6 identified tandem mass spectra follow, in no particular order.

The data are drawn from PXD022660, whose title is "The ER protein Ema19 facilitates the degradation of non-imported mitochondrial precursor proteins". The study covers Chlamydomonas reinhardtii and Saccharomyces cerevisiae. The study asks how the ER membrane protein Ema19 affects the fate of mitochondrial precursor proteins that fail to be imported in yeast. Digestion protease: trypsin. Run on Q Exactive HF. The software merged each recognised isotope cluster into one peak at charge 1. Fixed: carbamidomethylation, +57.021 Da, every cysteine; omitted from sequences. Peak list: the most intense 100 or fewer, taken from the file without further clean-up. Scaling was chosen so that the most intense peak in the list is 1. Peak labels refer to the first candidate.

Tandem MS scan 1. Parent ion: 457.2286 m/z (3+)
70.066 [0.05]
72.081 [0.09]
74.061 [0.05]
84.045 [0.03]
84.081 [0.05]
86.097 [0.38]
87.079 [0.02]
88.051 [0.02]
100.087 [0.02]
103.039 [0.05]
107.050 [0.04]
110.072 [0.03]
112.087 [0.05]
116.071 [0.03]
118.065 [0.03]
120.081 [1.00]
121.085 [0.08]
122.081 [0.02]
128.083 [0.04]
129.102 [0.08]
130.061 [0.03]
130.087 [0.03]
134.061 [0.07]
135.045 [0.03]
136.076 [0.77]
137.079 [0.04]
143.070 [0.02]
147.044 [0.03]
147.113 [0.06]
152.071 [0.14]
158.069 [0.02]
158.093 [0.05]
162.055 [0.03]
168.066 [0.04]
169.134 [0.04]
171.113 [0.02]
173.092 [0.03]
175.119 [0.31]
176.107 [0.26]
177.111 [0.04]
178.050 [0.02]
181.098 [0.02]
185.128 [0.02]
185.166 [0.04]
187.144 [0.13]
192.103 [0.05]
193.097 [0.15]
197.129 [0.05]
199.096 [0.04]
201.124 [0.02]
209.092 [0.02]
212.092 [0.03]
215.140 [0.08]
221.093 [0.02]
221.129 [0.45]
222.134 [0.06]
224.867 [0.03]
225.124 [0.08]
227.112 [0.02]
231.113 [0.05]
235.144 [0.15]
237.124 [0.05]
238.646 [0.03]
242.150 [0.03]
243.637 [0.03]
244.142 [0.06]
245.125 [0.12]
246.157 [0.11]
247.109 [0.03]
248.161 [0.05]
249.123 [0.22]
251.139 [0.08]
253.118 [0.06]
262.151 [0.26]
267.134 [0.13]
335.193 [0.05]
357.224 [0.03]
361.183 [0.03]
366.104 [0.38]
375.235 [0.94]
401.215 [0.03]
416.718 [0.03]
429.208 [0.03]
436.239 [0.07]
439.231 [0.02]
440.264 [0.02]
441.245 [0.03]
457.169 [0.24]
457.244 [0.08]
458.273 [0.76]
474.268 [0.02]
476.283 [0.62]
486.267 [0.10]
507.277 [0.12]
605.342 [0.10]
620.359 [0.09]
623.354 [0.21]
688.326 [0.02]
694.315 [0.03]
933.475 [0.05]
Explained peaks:
* 120.08 = immonium F
* 375.24 = y3
* 458.27 = y4-H2O
* 476.28 = y4
* 86.10 = immonium L/I
* 175.12 = y1
* 262.15 = y2
* 245.13 = y2-NH3
* 121.09 = immonium F 13C
* 244.14 = y2-H2O
* 74.06 = a1
* 112.09 = immonium R-NH3
* 158.09 = y1-NH3
* 238.65 = y4++
* 173.09 = b2
* 357.22 = y3-H2O
First choice: TASSSAAFNGTLSR
Probability correct: 85%
Next best: -
Formula: C56H92N18O22; Organism: Chlamydomonas reinhardtii; Residues whose order the peaks leave open: T1-A2, S3-G10

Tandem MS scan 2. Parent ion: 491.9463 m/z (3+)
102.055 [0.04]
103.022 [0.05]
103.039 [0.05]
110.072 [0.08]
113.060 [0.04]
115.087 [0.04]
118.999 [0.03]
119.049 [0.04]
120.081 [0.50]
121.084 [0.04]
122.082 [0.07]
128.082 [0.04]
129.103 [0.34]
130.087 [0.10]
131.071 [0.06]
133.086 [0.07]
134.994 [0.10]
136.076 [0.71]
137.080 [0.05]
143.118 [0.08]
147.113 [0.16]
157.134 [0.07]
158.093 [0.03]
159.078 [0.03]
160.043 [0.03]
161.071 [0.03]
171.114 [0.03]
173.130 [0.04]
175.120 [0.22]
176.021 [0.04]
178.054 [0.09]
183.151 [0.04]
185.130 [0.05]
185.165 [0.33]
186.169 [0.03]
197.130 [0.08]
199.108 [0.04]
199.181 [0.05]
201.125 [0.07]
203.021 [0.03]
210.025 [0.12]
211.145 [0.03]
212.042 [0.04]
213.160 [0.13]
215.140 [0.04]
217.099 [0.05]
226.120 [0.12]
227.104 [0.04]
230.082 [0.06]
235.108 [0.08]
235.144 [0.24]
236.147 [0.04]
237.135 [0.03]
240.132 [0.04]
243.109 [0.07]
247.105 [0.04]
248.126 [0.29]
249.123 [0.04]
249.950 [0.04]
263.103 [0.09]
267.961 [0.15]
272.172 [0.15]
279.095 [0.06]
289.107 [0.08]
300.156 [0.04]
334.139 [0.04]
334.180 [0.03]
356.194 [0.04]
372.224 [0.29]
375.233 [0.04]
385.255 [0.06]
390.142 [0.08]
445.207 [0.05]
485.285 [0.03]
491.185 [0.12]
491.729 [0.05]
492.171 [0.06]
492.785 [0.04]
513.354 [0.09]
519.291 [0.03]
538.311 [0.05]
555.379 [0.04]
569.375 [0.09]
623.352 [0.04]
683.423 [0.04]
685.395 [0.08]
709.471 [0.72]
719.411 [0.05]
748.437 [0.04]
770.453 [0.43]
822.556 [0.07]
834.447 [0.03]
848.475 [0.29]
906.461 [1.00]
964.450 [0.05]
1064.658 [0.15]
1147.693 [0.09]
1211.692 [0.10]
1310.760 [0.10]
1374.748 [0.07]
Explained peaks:
* 709.47 = y6
* 136.08 = immonium Y
* 235.14 = a2
* 175.12 = y1
* 272.17 = y2
* 1064.66 = y9
* 1211.69 = y10
* 1310.76 = y11-CH4SO
* 1147.69 = y10-CH4SO
* 513.35 = y4
* 390.14 = internal M(ox)NQ
* 1374.75 = y11
* 822.56 = y7
* 385.26 = y3
* 137.08 = immonium Y 13C
* 356.19 = internal NQL
* 236.15 = a2 13C
* 158.09 = y1-NH3
First choice: VYM(ox)NQLPVKLPR
Probability correct: 99%
Next best: -
Formula: C67H112N18O17S; Organism: Saccharomyces cerevisiae; Residues whose order the peaks leave open: N4-Q5, P7-V8

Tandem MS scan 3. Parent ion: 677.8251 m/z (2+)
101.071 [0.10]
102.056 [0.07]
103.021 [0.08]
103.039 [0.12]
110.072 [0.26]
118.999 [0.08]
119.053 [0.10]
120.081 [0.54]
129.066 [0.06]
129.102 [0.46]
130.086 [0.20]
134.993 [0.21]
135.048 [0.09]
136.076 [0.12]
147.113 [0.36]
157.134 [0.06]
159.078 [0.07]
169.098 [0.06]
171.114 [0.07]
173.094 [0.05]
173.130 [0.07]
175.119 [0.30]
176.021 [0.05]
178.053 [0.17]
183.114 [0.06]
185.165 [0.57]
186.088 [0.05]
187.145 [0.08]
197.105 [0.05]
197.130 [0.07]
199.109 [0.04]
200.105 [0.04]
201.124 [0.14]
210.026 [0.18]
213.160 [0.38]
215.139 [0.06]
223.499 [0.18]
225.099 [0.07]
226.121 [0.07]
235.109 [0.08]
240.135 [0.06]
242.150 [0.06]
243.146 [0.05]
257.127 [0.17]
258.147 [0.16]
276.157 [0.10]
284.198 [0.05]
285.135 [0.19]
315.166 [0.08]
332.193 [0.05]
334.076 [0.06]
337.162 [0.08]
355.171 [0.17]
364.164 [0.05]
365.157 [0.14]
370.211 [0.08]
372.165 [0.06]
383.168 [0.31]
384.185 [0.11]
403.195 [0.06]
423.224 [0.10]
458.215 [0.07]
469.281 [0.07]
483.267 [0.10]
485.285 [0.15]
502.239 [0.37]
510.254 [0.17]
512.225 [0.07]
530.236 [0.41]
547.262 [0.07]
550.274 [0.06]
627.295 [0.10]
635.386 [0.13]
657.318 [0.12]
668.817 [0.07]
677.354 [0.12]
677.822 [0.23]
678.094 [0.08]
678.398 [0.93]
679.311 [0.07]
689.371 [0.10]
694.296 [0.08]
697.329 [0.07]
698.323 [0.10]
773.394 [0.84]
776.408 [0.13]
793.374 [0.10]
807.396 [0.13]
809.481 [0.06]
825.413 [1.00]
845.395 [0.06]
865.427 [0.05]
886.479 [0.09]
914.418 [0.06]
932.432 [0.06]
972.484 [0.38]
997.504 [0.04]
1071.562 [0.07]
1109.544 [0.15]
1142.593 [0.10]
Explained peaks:
* 825.41 = y7
* 120.08 = immonium F
* 129.10 = y1-H2O
* 530.24 = b5
* 972.48 = y8
* 502.24 = a5
* 147.11 = y1
* 383.17 = b4
* 110.07 = immonium H
* 677.82 = parent++
* 130.09 = y1-NH3
* 355.17 = a4
* 510.25 = y4
* 258.15 = y2-H2O
* 1109.54 = y9
* 365.16 = b4-H2O
* 807.40 = y7-H2O
* 657.32 = y5
* 276.16 = y2
* 698.32 = b7
* 423.22 = y3
* 627.30 = b6
* 512.23 = b5-H2O
* 102.06 = immonium E
* 668.82 = parent-H2O++
* 679.31 = internal PAFSFE
* 159.08 = b2
* 372.17 = internal SHF
* 845.40 = b8
* 914.42 = b9-H2O
* 932.43 = b9
* 403.20 = internal PAFS
First choice: TGSHFPAFSFEK
Probability correct: 99%
Next best: -
Formula: C64H87N15O18; Organism: Saccharomyces cerevisiae; Residues whose order the peaks leave open: T1-G2

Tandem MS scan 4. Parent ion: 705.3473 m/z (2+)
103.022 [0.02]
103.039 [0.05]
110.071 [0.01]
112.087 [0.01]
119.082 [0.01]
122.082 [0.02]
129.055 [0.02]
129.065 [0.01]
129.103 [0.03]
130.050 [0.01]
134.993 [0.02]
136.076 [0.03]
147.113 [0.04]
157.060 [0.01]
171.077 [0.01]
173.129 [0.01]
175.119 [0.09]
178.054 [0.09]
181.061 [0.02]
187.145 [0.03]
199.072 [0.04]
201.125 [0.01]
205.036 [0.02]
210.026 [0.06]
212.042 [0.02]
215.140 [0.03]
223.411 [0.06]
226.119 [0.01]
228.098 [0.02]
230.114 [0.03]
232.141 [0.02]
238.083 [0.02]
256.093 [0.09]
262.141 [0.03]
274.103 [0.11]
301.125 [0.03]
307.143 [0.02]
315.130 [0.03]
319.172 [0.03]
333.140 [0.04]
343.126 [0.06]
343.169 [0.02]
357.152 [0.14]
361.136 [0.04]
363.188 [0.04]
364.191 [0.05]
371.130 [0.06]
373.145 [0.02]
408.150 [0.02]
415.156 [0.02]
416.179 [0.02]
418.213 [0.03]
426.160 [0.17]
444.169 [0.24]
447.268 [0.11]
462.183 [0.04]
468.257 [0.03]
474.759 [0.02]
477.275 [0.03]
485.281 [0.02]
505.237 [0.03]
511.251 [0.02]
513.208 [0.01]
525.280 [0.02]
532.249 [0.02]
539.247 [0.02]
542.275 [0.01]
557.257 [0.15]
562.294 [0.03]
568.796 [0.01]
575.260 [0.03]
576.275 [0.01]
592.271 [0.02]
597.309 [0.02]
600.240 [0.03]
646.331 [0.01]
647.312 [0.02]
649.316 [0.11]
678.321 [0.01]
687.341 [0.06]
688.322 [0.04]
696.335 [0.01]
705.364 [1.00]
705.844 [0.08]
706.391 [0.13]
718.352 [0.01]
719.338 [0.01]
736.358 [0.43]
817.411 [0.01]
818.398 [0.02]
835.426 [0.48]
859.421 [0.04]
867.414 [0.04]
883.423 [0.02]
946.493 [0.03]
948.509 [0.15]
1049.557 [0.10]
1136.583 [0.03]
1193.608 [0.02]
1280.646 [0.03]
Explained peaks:
* 835.43 = y8
* 736.36 = y7
* 444.17 = b5-H2O
* 948.51 = y9
* 557.26 = b6-H2O
* 447.27 = y4
* 274.10 = b3
* 1049.56 = y10
* 256.09 = b3-H2O
* 175.12 = y1
* 343.13 = b4-H2O
* 462.18 = b5
* 199.07 = b2-H2O
* 361.14 = b4
* 333.14 = a4
* 418.21 = y8++
* 1136.58 = y11
* 1280.65 = y13
* 215.14 = internal TI
* 562.29 = y5
* 187.15 = internal TI-CO
* 319.17 = y3
* 232.14 = y2
* 474.76 = y9++
* 597.31 = y12++
* 525.28 = y10++
* 1193.61 = y12
* 818.40 = y8-NH3
* 817.41 = y8-H2O
* 568.80 = y11++
* 696.34 = parent-H2O++
* 112.09 = immonium R-NH3
* 130.05 = b1
* 718.35 = y7-H2O
* 719.34 = y7-NH3
First choice: (ac)-SSGSTIVSSDKSGR
Probability correct: 99%
Next best: -
Formula: C55H96N18O25; Organism: Saccharomyces cerevisiae; Residues whose order the peaks leave open: none

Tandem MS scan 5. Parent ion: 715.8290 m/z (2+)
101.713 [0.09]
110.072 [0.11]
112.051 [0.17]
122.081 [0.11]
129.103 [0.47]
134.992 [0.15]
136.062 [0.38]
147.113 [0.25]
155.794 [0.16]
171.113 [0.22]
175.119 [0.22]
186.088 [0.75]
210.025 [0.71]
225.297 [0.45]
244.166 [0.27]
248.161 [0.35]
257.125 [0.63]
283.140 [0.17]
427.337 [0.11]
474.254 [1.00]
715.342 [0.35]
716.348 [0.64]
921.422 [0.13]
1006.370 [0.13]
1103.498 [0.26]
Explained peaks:
* 474.25 = y4
* 186.09 = b2
* 257.13 = b3
* 129.10 = y1-H2O
* 248.16 = y2
* 1103.50 = y10
* 147.11 = y1
First choice: ANAANTNNADPETK
Probability correct: 90%
Next best: -
Formula: C56H91N19O25; Organism: Saccharomyces cerevisiae; Residues whose order the peaks leave open: A1-N2, N5-D10, P11-E12

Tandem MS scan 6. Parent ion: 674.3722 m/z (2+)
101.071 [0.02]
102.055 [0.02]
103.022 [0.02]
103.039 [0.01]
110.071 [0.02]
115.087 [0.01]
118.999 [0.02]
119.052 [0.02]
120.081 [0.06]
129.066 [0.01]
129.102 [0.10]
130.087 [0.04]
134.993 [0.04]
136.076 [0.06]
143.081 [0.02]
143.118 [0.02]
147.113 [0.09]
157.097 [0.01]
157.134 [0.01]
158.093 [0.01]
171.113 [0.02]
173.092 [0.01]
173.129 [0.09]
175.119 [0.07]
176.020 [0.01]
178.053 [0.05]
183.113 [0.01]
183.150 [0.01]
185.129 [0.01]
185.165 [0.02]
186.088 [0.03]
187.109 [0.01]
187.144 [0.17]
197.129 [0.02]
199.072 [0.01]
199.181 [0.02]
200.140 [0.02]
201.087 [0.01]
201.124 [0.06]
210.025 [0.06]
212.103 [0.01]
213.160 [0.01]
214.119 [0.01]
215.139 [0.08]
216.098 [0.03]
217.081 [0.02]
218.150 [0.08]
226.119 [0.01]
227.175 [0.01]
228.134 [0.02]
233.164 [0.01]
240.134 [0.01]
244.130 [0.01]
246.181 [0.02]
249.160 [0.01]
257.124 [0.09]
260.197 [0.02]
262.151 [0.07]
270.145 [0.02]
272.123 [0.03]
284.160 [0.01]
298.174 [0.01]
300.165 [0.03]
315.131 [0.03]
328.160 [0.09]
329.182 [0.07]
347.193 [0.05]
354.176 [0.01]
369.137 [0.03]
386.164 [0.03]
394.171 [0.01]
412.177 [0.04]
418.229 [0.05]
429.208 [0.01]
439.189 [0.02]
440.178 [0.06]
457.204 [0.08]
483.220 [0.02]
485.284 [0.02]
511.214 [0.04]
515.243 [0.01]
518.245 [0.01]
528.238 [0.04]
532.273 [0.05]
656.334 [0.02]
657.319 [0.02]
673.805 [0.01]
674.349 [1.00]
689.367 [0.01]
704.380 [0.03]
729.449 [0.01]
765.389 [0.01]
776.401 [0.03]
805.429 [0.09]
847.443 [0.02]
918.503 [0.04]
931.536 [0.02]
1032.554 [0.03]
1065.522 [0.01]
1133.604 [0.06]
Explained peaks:
* 187.14 = a2
* 129.10 = y1-H2O
* 147.11 = y1
* 805.43 = y7
* 215.14 = b2
* 329.18 = internal LTN
* 1133.60 = y10
* 130.09 = y1-NH3
* 704.38 = y6
* 1032.55 = y9
* 197.13 = b2-H2O
* 260.20 = y2
* 102.06 = immonium E
* 298.17 = b3-H2O
First choice: TLTNLTSDEILK
Probability correct: 99%
Next best: -
Formula: C58H102N14O22; Organism: Saccharomyces cerevisiae; Residues whose order the peaks leave open: T1-L2, N4-L5, S7-I10